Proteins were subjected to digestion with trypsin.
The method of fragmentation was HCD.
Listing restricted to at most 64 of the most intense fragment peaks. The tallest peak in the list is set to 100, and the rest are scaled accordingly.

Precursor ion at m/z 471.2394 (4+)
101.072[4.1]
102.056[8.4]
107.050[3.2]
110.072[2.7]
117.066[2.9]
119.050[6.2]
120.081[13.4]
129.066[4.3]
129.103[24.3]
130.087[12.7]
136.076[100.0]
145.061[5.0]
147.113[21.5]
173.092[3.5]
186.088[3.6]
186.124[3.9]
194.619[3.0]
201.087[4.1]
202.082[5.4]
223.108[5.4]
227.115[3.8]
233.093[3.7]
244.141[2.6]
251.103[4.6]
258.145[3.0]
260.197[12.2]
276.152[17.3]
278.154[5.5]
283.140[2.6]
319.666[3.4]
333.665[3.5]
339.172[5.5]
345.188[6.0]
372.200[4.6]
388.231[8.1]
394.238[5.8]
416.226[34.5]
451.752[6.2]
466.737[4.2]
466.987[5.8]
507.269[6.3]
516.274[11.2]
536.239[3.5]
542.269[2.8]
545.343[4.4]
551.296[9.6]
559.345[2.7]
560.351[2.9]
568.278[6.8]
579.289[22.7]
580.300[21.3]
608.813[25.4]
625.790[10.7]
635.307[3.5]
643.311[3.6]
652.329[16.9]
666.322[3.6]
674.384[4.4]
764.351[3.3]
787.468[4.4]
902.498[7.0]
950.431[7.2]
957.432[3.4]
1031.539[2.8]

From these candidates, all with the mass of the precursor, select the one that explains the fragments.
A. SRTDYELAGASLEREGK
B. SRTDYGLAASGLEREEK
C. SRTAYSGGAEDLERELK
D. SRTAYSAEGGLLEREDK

Answer: C

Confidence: very strong
Fragment ions:
  147.113 y1
  260.197 y2
  545.343 y4
  674.384 y5
  787.468 y6
  394.238 y6^2
  902.498 y7
  451.752 y7^2
  1031.539 y8
  516.274 y8^2
  580.300 y10^2
  608.813 y11^2
  652.329 y12^2
  244.141 b2
  345.188 b3
  416.226 b4
  579.289 b5
  666.322 b6
  333.665 b6^2
  129.103 y1-H2O
  130.087 y1-NH3
  507.269 y8-H2O^2
  227.115 b2-NH3
  388.231 a4
  551.296 a5
  466.737 parent-H2O^4
  466.987 parent-NH3^4
  101.072 internal-GA-CO
  117.066 internal-SG-CO
  129.066 internal-GA
  145.061 internal-SG
  173.092 internal-TA
  186.088 internal-GGA
  201.087 internal-AE
  202.082 internal-SGG
  223.108 internal-YS-CO
  233.093 internal-YS-H2O
  251.103 internal-YS
  102.056 Imm-E
  136.076 Imm-Y